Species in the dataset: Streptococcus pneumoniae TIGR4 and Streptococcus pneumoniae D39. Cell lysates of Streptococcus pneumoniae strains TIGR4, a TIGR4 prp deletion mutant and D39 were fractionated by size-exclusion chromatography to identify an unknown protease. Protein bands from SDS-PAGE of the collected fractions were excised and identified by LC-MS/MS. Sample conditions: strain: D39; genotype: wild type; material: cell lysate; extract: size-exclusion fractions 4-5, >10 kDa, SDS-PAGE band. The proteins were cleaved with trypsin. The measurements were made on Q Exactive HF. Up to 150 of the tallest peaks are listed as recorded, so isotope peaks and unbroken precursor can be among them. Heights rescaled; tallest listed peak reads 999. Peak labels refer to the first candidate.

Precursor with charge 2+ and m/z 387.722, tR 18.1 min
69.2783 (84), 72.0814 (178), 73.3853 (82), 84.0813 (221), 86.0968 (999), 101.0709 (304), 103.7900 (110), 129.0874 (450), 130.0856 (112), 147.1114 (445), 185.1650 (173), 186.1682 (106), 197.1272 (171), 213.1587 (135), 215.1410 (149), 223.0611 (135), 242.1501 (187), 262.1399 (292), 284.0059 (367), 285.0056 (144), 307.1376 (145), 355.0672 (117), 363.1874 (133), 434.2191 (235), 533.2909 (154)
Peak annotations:
* 72.0814 = immonium V
* 84.0813 = immonium K-NH3
* 86.0968 = immonium L/I
* 101.0709 = a2
* 130.0856 = y1-NH3
* 147.1114 = y1
* 185.1650 = LV-CO internal
* 213.1587 = LV internal
* 242.1501 = b3
* 262.1399 = y2
* 363.1874 = y3
* 434.2191 = y4
* 533.2909 = y5
Candidate: GALVATDK
P(correct): 99%
Modifications: none | Cleavages seen: 5 of 7 | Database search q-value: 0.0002 | Source protein: Leucine--tRNA ligase (leuS, Q04MJ2) | Protein positions: 580-587 | Protein's organism: Streptococcus pneumoniae | Measured neutral mass: 773.429 Da